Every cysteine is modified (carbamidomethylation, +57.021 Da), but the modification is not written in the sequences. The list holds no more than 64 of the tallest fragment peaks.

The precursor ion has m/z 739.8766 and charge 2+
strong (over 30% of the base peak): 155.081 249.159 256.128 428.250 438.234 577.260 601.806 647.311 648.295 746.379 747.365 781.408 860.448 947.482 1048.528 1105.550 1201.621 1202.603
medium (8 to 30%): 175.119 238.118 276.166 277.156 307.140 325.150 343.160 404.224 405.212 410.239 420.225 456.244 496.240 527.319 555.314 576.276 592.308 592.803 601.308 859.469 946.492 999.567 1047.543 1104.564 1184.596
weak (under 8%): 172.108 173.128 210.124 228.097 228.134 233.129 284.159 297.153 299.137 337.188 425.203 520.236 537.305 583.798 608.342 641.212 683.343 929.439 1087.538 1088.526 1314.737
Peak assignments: 155.081 internal-PG | 175.119 y1 | 228.134 internal-VAG | 238.118 internal-PGT-H2O | 249.159 a2 | 256.128 internal-PGT | 276.166 y2 | 277.156 b2 | 343.160 internal-PGTS | 405.212 y3 | 456.244 internal-PGTSL | 520.236 y4 | 555.314 internal-PGTSLV | 577.260 y5 | 592.803 y12-H2O^2 | 601.806 y12^2 | 648.295 y6 | 683.343 y13^2 | 747.365 y7 | 860.448 y8 | 947.482 y9 | 1048.528 y10 | 1087.538 y11-H2O | 1088.526 y11-NH3 | 1105.550 y11 | 1184.596 y12-H2O | 1202.603 y12
Match: LYPGTSLVAGDQ(deam)TR
Match probability: 90%
Theoretical neutral mass: 1477.7413 Da
From protein: TRAP dicarboxylate transporter, DctP subunit (Rmet_1150, Q1LP90)
Organism: Cupriavidus metallidurans
Residues the ladder does not order: none

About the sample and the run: Taxonomy: Cupriavidus metallidurans CH34. The sample: medium: Tris-buffered mineral salt medium with sodium gluconate. The peptides come from proteins digested with trypsin. Mass spectrometer Orbitrap Exploris 480, fragmentation HCD.